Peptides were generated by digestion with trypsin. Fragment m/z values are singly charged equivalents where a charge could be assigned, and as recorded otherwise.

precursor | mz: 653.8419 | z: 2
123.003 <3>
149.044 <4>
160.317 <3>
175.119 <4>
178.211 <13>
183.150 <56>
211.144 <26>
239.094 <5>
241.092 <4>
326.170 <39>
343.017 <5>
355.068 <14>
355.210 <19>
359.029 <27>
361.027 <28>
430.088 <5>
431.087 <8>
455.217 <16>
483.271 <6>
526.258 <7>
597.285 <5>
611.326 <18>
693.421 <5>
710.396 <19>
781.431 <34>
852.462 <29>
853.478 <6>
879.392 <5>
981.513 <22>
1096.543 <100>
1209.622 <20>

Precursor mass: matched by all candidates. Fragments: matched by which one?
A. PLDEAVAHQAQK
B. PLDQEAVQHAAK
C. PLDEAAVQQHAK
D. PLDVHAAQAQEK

Answer: C, PLDEAAVQQHAK. b and y ions matched in the spectrum: 10 for A, 5 for B, 14 for C and 5 for D.

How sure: high, 99%
What each peak is: 1096.543 is y10 | 183.150 is a2 | 326.170 is b3 | 781.431 is y7 | 852.462 is y8 | 211.144 is b2 | 981.513 is y9 | 1209.622 is y11 | 710.396 is y6 | 355.210 is y3 | 611.326 is y5 | 455.217 is b4 | 526.258 is b5 | 483.271 is y4 | 597.285 is b6